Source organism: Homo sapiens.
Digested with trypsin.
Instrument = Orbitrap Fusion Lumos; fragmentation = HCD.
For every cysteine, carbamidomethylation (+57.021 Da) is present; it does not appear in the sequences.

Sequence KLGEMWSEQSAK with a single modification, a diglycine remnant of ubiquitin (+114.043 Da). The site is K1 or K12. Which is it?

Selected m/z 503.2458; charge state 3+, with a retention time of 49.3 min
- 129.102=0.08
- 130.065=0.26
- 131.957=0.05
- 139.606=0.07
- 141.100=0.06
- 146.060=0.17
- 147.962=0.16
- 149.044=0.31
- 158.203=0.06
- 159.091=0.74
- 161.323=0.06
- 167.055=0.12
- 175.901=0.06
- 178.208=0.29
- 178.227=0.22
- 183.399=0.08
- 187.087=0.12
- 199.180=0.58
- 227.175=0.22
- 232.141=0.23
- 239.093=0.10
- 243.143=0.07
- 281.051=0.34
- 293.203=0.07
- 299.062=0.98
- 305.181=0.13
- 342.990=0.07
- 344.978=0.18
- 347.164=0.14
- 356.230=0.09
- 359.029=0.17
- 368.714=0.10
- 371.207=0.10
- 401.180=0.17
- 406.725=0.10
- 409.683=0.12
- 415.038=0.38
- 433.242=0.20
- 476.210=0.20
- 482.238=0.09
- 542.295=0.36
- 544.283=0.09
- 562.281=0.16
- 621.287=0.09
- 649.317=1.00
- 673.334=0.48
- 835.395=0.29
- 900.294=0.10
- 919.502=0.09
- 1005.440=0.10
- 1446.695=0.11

Answer: K1 (K[+114.0429]LGEMWSEQSAK). ion(s): b4 at 542.295, y6 at 649.317 and b5 at 673.334 | fits: K1 | does not fit: K12.

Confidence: 0.99
Marked peaks:
y3: 305.181
y4: 433.242
y5: 562.281
y6: 649.317
y7: 835.395
b2: 356.230
b4: 542.295
b5: 673.334
y1-H2O: 129.102
y7-NH3 2+: 409.683
imm. W: 159.091